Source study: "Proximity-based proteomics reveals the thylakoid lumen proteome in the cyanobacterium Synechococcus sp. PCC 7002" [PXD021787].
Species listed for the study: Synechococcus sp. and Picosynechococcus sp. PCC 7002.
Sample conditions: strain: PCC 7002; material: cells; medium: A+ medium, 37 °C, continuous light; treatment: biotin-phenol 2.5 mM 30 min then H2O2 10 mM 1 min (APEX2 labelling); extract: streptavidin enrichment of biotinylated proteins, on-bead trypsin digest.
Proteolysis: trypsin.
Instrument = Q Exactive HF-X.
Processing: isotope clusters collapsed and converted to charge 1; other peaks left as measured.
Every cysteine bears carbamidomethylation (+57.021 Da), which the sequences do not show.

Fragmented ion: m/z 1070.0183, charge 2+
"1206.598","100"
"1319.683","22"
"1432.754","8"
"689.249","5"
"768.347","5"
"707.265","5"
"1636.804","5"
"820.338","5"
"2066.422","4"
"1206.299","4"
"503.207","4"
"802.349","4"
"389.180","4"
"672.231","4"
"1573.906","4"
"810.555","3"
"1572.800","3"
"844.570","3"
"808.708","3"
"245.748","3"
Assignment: TSDQAGM[+15.9949]IIPVEISVYEDR
Confidence: strong
Formula: C91H147N23O34S
Calculated monoisotopic mass: 2138.0202 Da
Explained intensity: 83%
Protein: Large ribosomal subunit protein uL11 (rplK, B1XJH2)
Neutral mass: 2138.022 Da
Fragment annotation:
768.347  y6
1206.598  y10
1319.683  y11
1432.754  y12
1636.804  y14
503.207  b5
707.265  b7
820.338  b8
689.249  b7-H2O
802.349  b8-H2O